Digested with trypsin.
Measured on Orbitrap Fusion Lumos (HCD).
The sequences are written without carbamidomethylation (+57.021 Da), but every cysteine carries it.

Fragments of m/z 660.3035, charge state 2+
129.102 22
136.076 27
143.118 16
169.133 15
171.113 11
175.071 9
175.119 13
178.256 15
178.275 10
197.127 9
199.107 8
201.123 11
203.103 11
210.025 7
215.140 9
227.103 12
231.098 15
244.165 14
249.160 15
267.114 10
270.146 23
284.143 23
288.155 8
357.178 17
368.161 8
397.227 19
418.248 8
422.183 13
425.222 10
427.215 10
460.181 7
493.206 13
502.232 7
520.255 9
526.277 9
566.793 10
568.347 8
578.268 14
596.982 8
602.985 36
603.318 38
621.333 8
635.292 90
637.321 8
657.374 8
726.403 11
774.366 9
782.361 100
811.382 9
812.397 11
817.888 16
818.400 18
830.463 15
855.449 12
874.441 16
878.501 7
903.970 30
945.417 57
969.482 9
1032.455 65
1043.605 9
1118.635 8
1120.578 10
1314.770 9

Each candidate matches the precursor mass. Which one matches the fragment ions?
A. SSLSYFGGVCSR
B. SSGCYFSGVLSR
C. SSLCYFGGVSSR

It is A, SSLSYFGGVCSR. b and y ions that find a matching peak: 9 for A, 2 for B and 4 for C.

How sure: firm
Peak identities: [(782.361, "y7"), (635.292, "y6"), (1032.455, "y9"), (945.417, "y8"), (136.076, "Imm-Y"), (270.146, "b3-H2O"), (357.178, "b4-H2O"), (578.268, "y5"), (175.119, "y1"), (422.183, "y3"), (175.071, "b2"), (288.155, "b3"), (368.161, "YFG internal")]